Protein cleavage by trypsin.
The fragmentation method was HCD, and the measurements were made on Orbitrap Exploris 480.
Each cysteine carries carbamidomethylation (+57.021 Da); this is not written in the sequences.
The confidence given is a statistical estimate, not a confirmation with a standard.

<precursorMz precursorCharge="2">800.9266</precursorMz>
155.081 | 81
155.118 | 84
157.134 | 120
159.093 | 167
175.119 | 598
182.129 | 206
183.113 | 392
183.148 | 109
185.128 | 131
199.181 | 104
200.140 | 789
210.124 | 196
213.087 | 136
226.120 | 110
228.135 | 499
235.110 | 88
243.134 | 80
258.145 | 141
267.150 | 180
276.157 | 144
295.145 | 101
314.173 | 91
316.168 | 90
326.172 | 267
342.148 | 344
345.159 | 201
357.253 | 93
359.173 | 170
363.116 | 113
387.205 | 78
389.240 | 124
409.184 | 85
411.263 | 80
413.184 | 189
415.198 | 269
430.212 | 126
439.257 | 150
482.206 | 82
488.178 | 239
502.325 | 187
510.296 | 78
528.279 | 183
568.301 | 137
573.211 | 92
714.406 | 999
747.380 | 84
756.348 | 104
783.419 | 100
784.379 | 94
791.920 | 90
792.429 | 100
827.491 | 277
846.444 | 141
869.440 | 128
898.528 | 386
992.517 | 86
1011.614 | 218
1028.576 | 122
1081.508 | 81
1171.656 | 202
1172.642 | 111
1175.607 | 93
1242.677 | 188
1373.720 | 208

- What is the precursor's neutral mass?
  1599.839 Da, found by subtracting 1.00728 from the m/z and multiplying the difference by 2.

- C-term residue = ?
  Lysine (K)

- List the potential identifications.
  QVMACLALPDLIEK
Reliability: very high, 99%

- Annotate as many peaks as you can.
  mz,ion
714.406,y6
200.140,a2
228.135,b2
898.528,y8
342.148,b3-NH3
827.491,y7
326.172,internal LPD
1011.614,y9
1373.720,y12
345.159,internal ACL
210.124,b2-H2O
413.184,b4-NH3
1242.677,y11
502.325,y4
359.173,b3
439.257,internal LPDL
276.157,y2
258.145,y2-H2O
568.301,internal PDLIE
213.087,internal PD
185.128,internal LA
869.440,b8-H2O
430.212,b4
389.240,y3
157.134,internal LA-CO
363.116,internal MAC
756.348,b7-H2O
792.429,precursor-H2O(2+)+i
791.920,precursor-H2O(2+)
243.134,internal IE

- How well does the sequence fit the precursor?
  Using the theoretical m/z of 800.9255, one obtains an error of +1.4 ppm.

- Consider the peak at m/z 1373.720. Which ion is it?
  The identity of the m/z 1373.720 peak is y12: the last 12 residues (MACLALPDLIEK), charge 1+.

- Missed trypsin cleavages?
  No site was missed.